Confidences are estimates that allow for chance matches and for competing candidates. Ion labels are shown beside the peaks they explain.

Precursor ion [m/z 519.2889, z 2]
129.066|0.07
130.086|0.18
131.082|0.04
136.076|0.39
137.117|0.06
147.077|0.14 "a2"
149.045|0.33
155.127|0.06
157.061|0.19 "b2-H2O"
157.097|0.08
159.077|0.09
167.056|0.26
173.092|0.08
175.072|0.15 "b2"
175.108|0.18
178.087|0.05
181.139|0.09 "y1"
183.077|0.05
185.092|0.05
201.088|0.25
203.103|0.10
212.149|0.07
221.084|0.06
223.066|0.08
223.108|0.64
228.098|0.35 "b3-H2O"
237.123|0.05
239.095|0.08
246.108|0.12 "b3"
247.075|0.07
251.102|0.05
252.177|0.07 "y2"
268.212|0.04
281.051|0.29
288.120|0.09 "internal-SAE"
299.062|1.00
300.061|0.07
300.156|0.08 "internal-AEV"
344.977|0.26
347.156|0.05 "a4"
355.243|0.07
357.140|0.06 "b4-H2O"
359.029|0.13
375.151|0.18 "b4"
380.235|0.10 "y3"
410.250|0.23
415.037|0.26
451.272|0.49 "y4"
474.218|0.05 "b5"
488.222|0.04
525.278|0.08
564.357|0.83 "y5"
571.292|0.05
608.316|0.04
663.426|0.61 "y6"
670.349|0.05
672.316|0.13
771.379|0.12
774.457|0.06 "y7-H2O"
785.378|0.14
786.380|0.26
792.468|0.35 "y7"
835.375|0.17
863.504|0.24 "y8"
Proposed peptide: SSAEVIAQAR[Label:13C(6)]
How sure: 99%
Modified residues: a heavy SILAC label on R10
Calculated mass: 1036.5609 Da
Mass error: +2.3 ppm
Backbone bonds with an ion: 8 of 9
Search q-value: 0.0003
Source protein: Dihydropyrimidinase-related protein 2 (DPYSL2, Q16555)
Location: 259-268
Taxon: Homo sapiens
Neutral mass: 1036.563 Da
Stretches of unproven order: none

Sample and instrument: Taxon: Homo sapiens. The sample: strain: HAP1; material: cells; dose: 5 µM; time: 4 hours; extract: diGly (ubiquitin remnant) peptide enrichment. The proteins underwent trypsin digestion. The instrument in this experiment was Q Exactive Plus; ions were fragmented by HCD.